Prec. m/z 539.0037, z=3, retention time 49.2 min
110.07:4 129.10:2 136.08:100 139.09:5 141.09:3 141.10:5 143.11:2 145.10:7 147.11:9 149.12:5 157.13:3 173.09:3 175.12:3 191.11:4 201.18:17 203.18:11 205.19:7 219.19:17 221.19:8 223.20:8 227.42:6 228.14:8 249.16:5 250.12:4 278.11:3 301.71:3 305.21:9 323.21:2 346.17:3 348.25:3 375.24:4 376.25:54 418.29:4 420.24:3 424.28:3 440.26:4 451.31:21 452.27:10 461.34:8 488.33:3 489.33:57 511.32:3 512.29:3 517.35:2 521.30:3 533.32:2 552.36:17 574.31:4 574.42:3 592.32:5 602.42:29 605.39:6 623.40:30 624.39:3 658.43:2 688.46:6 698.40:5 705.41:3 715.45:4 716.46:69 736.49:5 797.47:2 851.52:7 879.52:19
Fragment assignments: 451.31 (y1), 552.36 (y2), 623.40 (y3), 736.49 (y4), 376.25 (b1), 489.33 (b2), 602.42 (b3), 716.46 (b4), 879.52 (b5), 605.39 (y3-H2O), 348.25 (a1), 461.34 (a2), 574.42 (a3), 688.46 (a4), 851.52 (a5), 173.09 (AT internal), 228.14 (LN internal), 250.12 (NY-CO internal), 278.11 (NY internal), 136.08 (Y immonium), 305.21 (cleaved tag)
Shortlist:
* [iTRAQ8plex]-AILNYIATK[iTRAQ8plex] (confidence 0.99)
Formula: C61[13C]14H127N17[15N]2O19 | Theoretical neutral mass: 1613.9966 Da | Precursor mass error: -4.5 ppm | Share of listed intensity explained: 69%

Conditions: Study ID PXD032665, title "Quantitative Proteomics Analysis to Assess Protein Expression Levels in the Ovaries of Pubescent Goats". Organism: Capra hircus. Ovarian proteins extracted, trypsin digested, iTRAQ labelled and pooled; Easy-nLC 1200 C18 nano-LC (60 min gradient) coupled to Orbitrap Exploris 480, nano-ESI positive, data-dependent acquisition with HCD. Conditions of this sample: strain: Anhui white goat; material: ovary; itraq mix: prepubertal and pubertal ovaries. Protease for the digest: trypsin.